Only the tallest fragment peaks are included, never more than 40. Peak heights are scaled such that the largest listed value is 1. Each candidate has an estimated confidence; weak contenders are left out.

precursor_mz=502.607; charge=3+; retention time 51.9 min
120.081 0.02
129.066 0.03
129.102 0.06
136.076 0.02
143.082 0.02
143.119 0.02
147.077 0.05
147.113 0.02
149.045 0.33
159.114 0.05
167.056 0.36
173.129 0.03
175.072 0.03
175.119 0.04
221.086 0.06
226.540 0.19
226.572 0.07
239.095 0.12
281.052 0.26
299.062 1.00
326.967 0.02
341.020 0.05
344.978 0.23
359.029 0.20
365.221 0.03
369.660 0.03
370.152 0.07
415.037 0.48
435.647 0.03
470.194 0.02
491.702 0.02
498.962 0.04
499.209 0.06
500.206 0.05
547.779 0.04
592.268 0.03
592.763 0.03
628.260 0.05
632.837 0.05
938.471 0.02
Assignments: [(175.119, "y1+"), (365.221, "y6++"), (547.779, "y9++"), (632.837, "y11++"), (143.082, "b2+"), (136.076, "immonium Y")]
Call: AAVGIYSDAVDRLR
Assignment confidence: 90%
Elemental formula: C65H108N20O21
Bonds covered: 5 of 13
Neutral mass: 1504.799 Da
Stretches of unproven order: G4-I5, Y6-D8, A9-L13

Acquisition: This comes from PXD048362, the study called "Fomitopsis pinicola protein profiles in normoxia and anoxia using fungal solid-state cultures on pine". Sample origin: Fomitopsis pinicola. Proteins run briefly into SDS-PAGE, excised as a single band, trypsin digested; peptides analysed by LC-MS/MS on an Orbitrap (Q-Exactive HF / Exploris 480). The proteins underwent trypsin digestion. What were the spectra measured on? Orbitrap Exploris 480.